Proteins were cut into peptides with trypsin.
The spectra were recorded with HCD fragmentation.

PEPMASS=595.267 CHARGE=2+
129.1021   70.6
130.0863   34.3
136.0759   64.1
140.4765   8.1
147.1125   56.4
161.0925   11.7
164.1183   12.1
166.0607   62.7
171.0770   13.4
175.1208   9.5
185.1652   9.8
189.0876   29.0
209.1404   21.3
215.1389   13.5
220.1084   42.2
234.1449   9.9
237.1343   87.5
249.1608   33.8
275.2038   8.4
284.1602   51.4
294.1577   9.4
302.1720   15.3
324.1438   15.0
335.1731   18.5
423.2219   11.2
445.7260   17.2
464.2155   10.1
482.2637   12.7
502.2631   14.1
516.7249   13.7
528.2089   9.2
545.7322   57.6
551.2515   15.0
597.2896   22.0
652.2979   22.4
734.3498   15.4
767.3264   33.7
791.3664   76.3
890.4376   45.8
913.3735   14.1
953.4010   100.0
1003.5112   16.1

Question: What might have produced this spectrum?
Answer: VHWDTSEGMK
Confidence: 99%

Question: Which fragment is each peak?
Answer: y8 (953.4010); b2 (237.1343); y1-H2O (129.1021); y9++ (545.7322); y1 (147.1125); y1-NH3 (130.0863); y7 (767.3264); y6 (652.2979); a2 (209.1404); y3 (335.1731); y5 (551.2515); b3 (423.2219); y4 (464.2155)

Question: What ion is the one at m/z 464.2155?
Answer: Peak at m/z 464.2155, assigned y4: the last 4 residues (EGMK), charge 1+.

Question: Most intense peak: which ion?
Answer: m/z 953.4010 is due to y8, that is, the last 8 residues (WDTSEGMK), charge 1+.

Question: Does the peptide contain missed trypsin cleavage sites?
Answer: No missed cleavages.